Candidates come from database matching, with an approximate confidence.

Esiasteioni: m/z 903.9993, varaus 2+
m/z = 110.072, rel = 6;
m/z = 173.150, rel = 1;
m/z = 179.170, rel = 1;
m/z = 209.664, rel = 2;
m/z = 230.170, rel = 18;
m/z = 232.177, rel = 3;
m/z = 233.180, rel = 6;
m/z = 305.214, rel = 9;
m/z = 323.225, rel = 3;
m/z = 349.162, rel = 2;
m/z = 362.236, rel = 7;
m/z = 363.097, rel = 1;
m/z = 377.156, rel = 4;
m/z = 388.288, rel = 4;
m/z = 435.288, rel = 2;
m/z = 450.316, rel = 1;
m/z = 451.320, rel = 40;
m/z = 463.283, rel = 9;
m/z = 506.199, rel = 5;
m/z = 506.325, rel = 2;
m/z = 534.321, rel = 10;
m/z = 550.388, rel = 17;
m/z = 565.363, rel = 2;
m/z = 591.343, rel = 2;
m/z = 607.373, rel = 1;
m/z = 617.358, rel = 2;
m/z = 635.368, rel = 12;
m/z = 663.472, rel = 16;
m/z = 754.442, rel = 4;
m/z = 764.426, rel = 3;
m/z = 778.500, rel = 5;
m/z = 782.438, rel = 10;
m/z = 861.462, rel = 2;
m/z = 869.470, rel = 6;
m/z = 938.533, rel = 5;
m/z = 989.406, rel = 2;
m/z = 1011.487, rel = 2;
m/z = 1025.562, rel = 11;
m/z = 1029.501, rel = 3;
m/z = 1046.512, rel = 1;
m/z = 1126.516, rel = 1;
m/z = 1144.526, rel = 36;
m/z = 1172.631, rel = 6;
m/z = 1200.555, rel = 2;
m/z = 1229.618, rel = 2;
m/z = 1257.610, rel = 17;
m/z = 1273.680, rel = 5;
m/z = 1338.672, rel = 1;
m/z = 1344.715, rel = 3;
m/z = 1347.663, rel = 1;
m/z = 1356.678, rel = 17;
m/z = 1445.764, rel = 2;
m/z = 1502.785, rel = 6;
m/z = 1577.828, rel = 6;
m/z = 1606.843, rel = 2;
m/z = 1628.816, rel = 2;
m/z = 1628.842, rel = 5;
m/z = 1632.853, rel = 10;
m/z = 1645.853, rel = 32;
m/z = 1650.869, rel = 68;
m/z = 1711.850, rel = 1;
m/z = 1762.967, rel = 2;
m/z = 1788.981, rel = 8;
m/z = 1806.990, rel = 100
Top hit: (tmtpro)-GTATFSC(cam)DIVK(tmtpro)
P(correct): 0.99
Close rivals: n/a
Modified residues: a TMTpro tag on the N-terminus, carbamidomethylation on C7 and a TMTpro tag on K11
Calculated monoisotopic mass: 1805.9843 Da
Matched intensity: 64%
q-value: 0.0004
Precursor neutral mass: 1805.984 Da
Ion assignments: 451.320 (y1) | 550.388 (y2) | 663.472 (y3) | 778.500 (y4) | 938.533 (y5) | 1025.562 (y6) | 1172.631 (y7) | 1273.680 (y8) | 1344.715 (y9) | 1445.764 (y10) | 362.236 (b1) | 463.283 (b2) | 534.321 (b3) | 635.368 (b4) | 782.438 (b5) | 869.470 (b6) | 1029.501 (b7) | 1144.526 (b8) | 1257.610 (b9) | 1356.678 (b10) | 617.358 (b4-H2O) | 764.426 (b5-H2O) | 1011.487 (b7-H2O) | 1126.516 (b8-H2O) | 1338.672 (b10-H2O) | 435.288 (a2) | 506.325 (a3) | 607.373 (a4) | 754.442 (a5) | 1229.618 (a9) | 1806.990 (precursor) | 363.097 (SC(cam)D internal) | 305.214 (cleaved tag)

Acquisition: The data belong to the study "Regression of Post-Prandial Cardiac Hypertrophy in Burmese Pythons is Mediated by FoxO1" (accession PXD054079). Sample species: Python bivittatus. The digesting enzyme was trypsin. Instrument = Q Exactive HF-X. Multiply charged fragments may be listed at their singly charged m/z, since the data were charge-deconvoluted.